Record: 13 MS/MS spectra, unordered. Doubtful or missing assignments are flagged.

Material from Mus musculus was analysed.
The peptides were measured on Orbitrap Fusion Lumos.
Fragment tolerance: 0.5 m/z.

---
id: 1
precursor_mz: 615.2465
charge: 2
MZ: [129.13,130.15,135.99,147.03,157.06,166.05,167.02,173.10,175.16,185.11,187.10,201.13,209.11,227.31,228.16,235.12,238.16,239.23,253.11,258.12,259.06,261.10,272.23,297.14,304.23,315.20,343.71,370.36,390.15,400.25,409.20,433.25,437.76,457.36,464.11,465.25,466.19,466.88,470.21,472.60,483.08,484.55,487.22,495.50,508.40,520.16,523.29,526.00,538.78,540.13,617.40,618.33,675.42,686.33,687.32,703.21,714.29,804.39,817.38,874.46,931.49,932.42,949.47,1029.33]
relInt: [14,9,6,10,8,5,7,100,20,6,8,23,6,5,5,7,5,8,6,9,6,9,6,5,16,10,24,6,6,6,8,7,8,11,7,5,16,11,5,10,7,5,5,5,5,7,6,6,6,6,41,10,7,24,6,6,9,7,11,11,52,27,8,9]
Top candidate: SLGGMS(+79.97)PSEER
Confidence: near certain, 99%
Labelled peaks:
173.10 → a2
931.49 → y9-98
617.40 → y5
932.42 → y9-98 isotope
686.33 → y6-98
343.71 → y6-98^2+
201.13 → b2
175.16 → y1
304.23 → y2
466.19 → y9-98^2+
817.38 → y7-98
874.46 → y8-98
618.33 → y5 isotope
315.20 → b4
258.12 → b3
1029.33 → y9
157.06 → y1-18
437.76 → y8-98^2+
409.20 → y7-98^2+
520.16 → y4
433.25 → y3
687.32 → y6-98 isotope
297.14 → b4-18

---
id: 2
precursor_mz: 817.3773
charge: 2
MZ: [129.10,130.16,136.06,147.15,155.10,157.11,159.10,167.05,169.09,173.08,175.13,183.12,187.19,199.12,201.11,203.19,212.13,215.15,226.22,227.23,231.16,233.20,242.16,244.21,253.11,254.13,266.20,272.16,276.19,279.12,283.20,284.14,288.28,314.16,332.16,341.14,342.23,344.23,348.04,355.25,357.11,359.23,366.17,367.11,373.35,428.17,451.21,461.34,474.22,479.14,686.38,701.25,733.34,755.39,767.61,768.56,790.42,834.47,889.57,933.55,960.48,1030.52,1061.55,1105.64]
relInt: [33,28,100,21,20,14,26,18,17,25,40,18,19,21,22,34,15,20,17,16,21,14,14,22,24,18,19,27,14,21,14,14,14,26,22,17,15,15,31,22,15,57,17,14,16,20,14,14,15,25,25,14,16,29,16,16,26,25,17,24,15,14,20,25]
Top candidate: VMTVTAVTTTATS(+79.97)DR
Confidence: long shot, 35%
Other contenders: VMTVTAVTTTAT(+79.97)SDR [long shot, 20%]; VMTVTAVTTT(+79.97)ATSDR [long shot, 20%]; VMTVTAVTT(+79.97)TATSDR [long shot, 15%]
Too few site-determining ions to place the modification firmly.
Labelled peaks (first sequence):
359.23 → y3-98
175.13 → y1
203.19 → a2
272.16 → y2-18
314.16 → b3-18
1105.64 → y11-98
834.47 → y8-98
933.55 → y9-98
332.16 → b3
231.16 → b2
733.34 → y7-98
157.11 → y1-18

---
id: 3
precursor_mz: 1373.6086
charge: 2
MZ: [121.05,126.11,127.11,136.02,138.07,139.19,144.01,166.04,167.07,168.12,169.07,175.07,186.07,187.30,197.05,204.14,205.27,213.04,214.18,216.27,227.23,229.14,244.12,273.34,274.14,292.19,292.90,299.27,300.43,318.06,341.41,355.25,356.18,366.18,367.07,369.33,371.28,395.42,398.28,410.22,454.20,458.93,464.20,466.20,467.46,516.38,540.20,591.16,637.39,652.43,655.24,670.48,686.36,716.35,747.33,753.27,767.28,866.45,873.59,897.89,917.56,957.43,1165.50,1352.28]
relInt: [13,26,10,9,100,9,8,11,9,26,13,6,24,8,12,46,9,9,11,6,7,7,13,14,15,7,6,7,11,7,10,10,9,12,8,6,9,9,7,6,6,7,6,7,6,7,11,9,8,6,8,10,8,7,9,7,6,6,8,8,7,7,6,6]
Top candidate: not identified

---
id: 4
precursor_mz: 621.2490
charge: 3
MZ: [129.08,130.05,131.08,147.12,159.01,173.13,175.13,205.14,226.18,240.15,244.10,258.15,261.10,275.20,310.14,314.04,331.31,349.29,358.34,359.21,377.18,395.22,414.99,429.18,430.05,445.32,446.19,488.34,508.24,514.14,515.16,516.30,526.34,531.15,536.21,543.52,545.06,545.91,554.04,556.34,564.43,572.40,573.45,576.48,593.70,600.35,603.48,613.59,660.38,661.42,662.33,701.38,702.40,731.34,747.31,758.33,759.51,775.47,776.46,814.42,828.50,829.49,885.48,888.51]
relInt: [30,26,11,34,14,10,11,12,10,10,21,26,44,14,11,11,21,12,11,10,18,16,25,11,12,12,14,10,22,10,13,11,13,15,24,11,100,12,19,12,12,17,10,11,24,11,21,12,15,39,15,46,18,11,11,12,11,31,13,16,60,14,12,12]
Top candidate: SASS(+79.97)DTSEELNSQDSPK
Confidence: long shot, 35%
Other contenders: SAS(+79.97)SDTSEELNSQDSPK [long shot, 30%]; SASSDTS(+79.97)EELNSQDSPK [long shot, 20%]; SASSDT(+79.97)SEELNSQDSPK [long shot, 15%]
Too few site-determining ions to place the modification firmly.
Labelled peaks (first sequence):
661.42 → y6
147.12 → y1
775.47 → y7
331.31 → y3
244.10 → y2
395.22 → b4-18
662.33 → y6 isotope
446.19 → y4
776.46 → y7 isotope
888.51 → y8
556.34 → y5-18

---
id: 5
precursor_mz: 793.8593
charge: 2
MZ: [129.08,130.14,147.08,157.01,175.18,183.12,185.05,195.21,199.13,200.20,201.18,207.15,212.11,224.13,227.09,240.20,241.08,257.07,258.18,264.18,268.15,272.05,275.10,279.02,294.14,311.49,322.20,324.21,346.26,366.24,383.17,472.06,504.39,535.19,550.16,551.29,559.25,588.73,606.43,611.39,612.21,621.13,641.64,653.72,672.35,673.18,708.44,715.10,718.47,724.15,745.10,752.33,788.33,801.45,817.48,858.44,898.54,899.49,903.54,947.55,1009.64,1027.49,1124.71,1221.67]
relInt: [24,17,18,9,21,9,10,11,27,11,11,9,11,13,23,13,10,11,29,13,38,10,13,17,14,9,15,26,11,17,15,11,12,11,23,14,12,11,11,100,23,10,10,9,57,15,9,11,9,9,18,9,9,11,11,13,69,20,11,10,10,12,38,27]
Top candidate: TPS(+79.97)PPEPEPAGTAQK
Confidence: likely, 70%
Other contenders: T(+79.97)PSPPEPEPAGTAQK [long shot, 30%]
Too few site-determining ions to place the modification firmly.
Labelled peaks (first sequence):
611.39 → y12^2+
898.54 → y9
672.35 → y7
1124.71 → y11
268.15 → b3-98
258.18 → y2-17
1221.67 → y12
199.13 → b2
129.08 → y1-18
899.49 → y9 isotope
745.10 → precursor-98^2+
147.08 → y1
366.24 → b3
673.18 → y7 isotope
275.10 → y2
504.39 → y5
1027.49 → y10
817.48 → b8-98
801.45 → y8
346.26 → y3

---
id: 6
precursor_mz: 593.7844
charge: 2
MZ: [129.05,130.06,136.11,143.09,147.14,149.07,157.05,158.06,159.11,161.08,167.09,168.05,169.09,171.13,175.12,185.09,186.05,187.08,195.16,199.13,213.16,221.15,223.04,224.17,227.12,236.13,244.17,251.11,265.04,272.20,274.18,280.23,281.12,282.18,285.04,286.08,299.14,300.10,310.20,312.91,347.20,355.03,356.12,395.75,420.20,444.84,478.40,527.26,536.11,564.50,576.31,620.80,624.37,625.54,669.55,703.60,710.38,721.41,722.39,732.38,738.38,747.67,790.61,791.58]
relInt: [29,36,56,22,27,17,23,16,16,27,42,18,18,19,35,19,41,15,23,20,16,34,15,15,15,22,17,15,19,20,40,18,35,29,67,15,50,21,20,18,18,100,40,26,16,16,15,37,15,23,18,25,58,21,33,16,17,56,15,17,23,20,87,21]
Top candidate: QGLPS(+79.97)PPGTPR
Confidence: near certain, 99%
Labelled peaks:
624.37 → y6
299.14 → b3
186.05 → b2
527.26 → y5
175.12 → y1
281.12 → b3-18
157.05 → y1-18
625.54 → y6 isotope
272.20 → y2
444.84 → y8^2+

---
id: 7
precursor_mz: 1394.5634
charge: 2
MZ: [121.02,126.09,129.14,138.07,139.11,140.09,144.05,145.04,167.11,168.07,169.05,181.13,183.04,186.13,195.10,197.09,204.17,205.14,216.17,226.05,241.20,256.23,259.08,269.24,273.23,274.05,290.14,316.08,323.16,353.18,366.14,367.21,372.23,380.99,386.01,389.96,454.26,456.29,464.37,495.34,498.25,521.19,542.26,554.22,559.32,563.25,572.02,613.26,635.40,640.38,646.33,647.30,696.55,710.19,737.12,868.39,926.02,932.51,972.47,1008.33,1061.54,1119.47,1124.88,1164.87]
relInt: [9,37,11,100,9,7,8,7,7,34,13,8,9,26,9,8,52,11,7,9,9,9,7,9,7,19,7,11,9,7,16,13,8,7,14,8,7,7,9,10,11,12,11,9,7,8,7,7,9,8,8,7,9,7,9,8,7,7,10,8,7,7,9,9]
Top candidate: no peptide assigned

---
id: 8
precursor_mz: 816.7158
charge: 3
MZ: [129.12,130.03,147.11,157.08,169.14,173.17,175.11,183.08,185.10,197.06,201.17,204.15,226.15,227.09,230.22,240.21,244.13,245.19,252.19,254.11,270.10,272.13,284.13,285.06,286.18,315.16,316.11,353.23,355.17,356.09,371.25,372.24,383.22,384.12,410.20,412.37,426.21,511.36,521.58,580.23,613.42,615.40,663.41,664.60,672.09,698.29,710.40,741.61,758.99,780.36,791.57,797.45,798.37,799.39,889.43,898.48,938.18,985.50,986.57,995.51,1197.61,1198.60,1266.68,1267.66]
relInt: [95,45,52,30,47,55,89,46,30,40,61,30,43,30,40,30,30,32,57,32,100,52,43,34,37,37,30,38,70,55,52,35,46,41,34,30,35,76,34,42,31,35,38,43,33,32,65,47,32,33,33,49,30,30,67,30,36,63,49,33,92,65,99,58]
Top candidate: no confident match

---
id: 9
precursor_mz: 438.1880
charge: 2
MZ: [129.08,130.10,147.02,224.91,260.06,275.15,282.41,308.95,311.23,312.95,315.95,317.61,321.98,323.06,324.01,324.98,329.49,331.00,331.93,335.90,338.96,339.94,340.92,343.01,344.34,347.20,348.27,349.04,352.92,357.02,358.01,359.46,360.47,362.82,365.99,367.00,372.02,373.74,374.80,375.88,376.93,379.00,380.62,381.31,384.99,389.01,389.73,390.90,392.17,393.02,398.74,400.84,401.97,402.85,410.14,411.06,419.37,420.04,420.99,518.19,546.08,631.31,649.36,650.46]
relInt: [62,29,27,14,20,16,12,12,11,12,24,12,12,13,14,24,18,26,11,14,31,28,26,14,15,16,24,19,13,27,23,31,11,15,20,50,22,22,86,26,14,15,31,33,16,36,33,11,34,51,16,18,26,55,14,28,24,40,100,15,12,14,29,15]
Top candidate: KMSS(+79.97)SGAK
Confidence: toss-up, 40%
Other contenders: KMSSS(+79.97)GAK [long shot, 35%]; KMS(+79.97)SSGAK [long shot, 25%]
Too few site-determining ions to place the modification firmly.
Labelled peaks (first sequence):
129.08 → y1-18
389.01 → precursor-98^2+
649.36 → y7-98
147.02 → y1
260.06 → b2
275.15 → y3
347.20 → b3
518.19 → y6-98
650.46 → y7-98 isotope
631.31 → b7-98

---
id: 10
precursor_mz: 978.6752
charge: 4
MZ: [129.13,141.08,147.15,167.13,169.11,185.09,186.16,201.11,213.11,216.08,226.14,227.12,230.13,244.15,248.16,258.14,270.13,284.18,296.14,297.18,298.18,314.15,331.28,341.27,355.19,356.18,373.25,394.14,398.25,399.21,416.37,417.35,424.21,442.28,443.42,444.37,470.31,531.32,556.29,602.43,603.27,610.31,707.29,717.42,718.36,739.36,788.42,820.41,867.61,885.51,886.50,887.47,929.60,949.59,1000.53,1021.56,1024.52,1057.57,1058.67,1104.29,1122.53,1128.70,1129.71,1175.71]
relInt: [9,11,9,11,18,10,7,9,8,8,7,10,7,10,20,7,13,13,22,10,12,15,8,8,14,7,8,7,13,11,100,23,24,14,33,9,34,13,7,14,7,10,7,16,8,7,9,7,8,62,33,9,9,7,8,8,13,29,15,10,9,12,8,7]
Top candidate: no confident match

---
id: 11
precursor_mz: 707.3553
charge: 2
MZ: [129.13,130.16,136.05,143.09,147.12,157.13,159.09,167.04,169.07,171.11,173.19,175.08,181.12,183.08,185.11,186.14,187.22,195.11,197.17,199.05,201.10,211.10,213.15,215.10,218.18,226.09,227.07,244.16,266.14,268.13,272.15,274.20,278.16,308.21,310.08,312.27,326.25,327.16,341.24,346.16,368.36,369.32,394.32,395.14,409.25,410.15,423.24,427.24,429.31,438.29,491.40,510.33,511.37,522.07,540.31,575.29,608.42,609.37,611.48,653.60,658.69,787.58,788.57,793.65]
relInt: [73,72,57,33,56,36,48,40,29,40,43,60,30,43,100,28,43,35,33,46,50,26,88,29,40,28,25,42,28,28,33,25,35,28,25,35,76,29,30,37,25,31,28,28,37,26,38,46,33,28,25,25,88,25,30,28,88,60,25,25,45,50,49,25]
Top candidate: DPLTTT(+79.97)PPPPVAK
Confidence: very likely, 85%
Other contenders: DPLTT(+79.97)TPPPPVAK [long shot, 10%]
Too few site-determining ions to place the modification firmly.
Labelled peaks (first sequence):
185.11 → a2
213.15 → b2
511.37 → y5
608.42 → y6
326.25 → b3
129.13 → y1-18
147.12 → y1
427.24 → b4
658.69 → precursor-98^2+
218.18 → y2
409.25 → b4-18
195.11 → b2-18
308.21 → b3-18
510.33 → b5-18

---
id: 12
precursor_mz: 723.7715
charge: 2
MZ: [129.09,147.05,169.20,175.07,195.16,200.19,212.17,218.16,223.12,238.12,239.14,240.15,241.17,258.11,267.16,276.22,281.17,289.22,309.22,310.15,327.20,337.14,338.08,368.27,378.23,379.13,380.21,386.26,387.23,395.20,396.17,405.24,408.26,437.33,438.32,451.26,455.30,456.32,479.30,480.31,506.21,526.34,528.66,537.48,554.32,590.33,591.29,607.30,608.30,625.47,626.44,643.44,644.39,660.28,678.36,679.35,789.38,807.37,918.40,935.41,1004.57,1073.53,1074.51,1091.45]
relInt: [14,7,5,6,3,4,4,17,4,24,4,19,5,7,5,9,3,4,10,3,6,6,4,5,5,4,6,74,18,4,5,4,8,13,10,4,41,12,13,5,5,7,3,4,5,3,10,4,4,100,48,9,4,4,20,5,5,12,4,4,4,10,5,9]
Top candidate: EQS(+79.97)SQESGEETR
Confidence: toss-up, 55%
Other contenders: EQSS(+79.97)QESGEETR [toss-up, 40%]
Too few site-determining ions to place the modification firmly.
Labelled peaks (first sequence):
678.36 → y6
240.15 → b2-18
807.37 → y7
1073.53 → b10-98
591.29 → y5
276.22 → y2
1091.45 → y10-98
258.11 → b2
175.07 → y1
327.20 → b3-98
1074.51 → b10-98 isotope
789.38 → y7-18
679.35 → y6 isotope
405.24 → y3
935.41 → y8
918.40 → y8-17
660.28 → y6-18

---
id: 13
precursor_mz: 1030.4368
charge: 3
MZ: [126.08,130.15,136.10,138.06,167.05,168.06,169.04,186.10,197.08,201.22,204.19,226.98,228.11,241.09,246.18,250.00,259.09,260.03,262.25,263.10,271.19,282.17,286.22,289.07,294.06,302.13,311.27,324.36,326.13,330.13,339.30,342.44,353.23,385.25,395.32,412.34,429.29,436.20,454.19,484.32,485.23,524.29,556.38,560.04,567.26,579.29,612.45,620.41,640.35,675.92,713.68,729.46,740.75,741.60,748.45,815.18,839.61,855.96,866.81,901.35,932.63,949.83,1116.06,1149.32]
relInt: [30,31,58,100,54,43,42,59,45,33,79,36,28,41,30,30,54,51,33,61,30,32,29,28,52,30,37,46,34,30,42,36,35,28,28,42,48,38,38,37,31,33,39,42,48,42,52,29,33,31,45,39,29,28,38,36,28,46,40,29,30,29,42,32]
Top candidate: no peptide assigned